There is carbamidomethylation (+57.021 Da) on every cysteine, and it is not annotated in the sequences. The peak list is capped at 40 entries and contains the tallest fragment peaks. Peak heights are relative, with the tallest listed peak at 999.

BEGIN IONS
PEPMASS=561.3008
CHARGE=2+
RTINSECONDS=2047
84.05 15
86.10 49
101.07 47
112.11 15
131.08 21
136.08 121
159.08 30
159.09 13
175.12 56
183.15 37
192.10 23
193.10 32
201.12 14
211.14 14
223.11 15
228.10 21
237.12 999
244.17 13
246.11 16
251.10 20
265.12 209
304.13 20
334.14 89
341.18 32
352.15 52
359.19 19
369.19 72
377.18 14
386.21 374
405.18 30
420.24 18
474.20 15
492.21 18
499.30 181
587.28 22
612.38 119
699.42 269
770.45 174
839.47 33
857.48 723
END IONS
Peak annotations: immonium L/I at 86.10, SA-CO internal at 131.08, immonium Y at 136.08, SA internal at 159.08, y1 at 175.12, IP-CO internal at 183.15, SL internal at 201.12, IP internal at 211.14, YS-CO internal at 223.11, SAS-H2O internal at 228.10, a2 at 237.12, SAS internal at 246.11, YS internal at 251.10, b2 at 265.12, b3-H2O at 334.14, b3 at 352.15, SASL internal at 359.19, y3-NH3 at 369.19, y3 at 386.21, b4-H2O at 405.18, y8-H2O(2+) at 420.24, b5-H2O at 492.21, y4 at 499.30, y5 at 612.38, y6 at 699.42, y7 at 770.45, y8-H2O at 839.47, y8 at 857.48
Leading candidate: TYSASLIPNR
How sure: confident, 99%
PTMs: none | Calculated monoisotopic mass: 1120.5877 Da | Cleavages seen: 7 of 9 | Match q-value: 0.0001 | From protein: DNA-directed RNA polymerase subunit beta (rpoB, P77965) | Position in protein: 142-151 | Organism: Synechocystis sp. | Residues the ladder does not order: T1-Y2, P8-N9

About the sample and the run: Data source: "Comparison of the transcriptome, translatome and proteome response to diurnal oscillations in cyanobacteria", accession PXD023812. Source species: Synechocystis sp. PCC 6803 substr. GT-I. The sample: strain: PCC 6803 substrain GT-I; material: cells; medium: BG-11; setting: turbidostat photobioreactor, artificial day-night light regime, 7% CO2. Digestion protease: trypsin. Acquisition details: instrument Q Exactive HF, fragmentation HCD.